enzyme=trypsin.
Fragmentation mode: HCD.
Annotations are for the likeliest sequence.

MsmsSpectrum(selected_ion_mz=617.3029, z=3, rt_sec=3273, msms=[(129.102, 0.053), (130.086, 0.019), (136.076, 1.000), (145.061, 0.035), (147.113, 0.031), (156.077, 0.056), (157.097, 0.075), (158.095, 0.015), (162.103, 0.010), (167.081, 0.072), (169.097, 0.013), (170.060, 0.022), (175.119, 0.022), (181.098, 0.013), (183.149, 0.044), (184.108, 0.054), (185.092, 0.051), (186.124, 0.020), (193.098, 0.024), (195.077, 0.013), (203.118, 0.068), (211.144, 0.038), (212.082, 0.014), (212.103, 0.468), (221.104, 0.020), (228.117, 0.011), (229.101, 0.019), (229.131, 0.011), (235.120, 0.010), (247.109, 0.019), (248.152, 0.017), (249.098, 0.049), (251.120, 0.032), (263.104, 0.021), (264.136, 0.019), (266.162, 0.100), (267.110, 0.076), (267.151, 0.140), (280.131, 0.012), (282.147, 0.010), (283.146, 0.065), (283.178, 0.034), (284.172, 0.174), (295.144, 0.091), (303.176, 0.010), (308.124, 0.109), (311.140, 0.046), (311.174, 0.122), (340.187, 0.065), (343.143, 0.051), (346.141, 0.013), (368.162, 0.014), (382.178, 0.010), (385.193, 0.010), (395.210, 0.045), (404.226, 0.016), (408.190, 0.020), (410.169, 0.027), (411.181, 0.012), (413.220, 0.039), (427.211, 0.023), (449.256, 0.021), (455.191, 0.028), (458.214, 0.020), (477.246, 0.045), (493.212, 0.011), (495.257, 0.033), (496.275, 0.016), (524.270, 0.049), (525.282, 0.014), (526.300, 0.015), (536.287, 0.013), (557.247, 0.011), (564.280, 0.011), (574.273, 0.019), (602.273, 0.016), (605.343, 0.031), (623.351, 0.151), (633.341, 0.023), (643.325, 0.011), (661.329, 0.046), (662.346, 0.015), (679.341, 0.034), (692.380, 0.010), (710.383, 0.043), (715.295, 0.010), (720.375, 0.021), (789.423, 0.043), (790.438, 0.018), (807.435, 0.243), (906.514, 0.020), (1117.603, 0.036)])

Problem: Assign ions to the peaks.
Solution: y1-H2O (129.10), y1-NH3 (130.09), Imm-Y (136.08), b2 (145.06), y1 (147.11), int(PS-CO) (157.10), int(PS-H2O) (167.08), int(PI-CO) (183.15), int(PN-CO) (184.11), int(PS) (185.09), int(PI) (211.14), int(PN) (212.10), int(MP) (229.10), int(EH-H2O) (249.10), int(PSP-H2O) (264.14), y2-H2O (266.16), int(EH) (267.11), int(FF-CO) (267.15), a3 (280.13), int(PSP) (282.15), int(YF-CO) (283.15), y2 (284.17), int(FF) (295.14), y5-H2O^2 (303.18), b3 (308.12), int(YF) (311.14), int(PNV) (311.17), int(PIE) (340.19), int(MPN) (343.14), int(GYF) (368.16), y3-H2O (395.21), y7^2 (404.23), y3 (413.22), b4 (455.19), int(PIEH) (477.25), int(PNVPS) (495.26), int(PSPIE) (524.27), y4 (526.30), y5-H2O (605.34), y5 (623.35), int(PSPIEH) (661.33), y6-H2O (692.38), y6 (710.38), b6-H2O (715.30), y7-H2O (789.42), y7 (807.44), y8 (906.51), y10 (1117.60)

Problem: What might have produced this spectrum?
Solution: SGYFFMPNVPSPIEHK
Confidence: 0.99
Alternatives: n/a